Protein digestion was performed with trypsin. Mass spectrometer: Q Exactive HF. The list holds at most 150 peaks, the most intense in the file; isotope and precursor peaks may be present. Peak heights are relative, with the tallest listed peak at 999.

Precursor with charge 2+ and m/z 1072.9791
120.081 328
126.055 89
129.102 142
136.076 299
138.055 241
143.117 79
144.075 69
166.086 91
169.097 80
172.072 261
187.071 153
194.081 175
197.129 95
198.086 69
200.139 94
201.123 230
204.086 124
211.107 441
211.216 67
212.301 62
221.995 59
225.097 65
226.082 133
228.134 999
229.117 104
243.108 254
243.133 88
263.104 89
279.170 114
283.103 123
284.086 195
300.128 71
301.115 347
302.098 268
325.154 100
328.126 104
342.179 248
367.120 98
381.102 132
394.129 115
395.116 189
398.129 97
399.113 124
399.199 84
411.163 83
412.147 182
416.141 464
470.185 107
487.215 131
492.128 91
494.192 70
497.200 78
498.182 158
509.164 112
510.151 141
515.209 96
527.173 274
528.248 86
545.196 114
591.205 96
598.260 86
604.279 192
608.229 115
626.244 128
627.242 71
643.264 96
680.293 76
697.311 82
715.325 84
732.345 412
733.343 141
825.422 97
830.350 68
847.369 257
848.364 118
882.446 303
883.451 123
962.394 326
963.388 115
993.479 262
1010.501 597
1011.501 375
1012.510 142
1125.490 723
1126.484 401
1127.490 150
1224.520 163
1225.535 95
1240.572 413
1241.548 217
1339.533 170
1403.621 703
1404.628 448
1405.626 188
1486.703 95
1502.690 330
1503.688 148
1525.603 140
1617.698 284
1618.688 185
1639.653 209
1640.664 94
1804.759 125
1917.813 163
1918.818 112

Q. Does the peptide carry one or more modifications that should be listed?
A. No, there is none to report.

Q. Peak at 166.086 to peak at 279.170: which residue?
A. Observed 113.084, residue mass 113.084, matched to leucine or isoleucine (L/I).

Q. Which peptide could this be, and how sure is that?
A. VQNGEDVYDDQGRQFDIF, 99%

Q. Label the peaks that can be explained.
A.
- b2, 228.13
- y11, 1403.62
- y8, 1010.50
- internal NGED, 416.14
- y11 isotope, 1404.63
- b2-NH3, 211.11
- y10, 1240.57
- y8 isotope, 1011.50
- internal NGE, 301.12
- y12, 1502.69
- imm. F, 120.08
- y7, 882.45
- imm. Y, 136.08
- y13, 1617.70
- internal GED, 302.10
- y8-NH3, 993.48
- b3, 342.18
- internal GED-H2O, 284.09
- y11 2nd isotope, 1405.63
- y13 isotope, 1618.69
- y16, 1917.81
- y12 isotope, 1503.69
- y8 2nd isotope, 1012.51
- b6-NH3, 626.24
- internal NGE-H2O, 283.10
- y7 isotope, 883.45
- y2, 279.17
- y16 isotope, 1918.82
- b3-NH3, 325.15
- y6, 825.42
- b6, 643.26
- a2, 200.14
- y1, 166.09
- b5, 528.25
- b4, 399.20
- internal QNG, 300.13
- b6-NH3 isotope, 627.24

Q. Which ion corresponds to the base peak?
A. The peak at m/z 228.134 belongs to b2, i.e. the first 2 residues (VQ), charge 1+.

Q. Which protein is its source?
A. Thioredoxin reductase, putative (AFUA_5G03540, Q4WEM5, Aspergillus fumigatus), residues 241 to 258.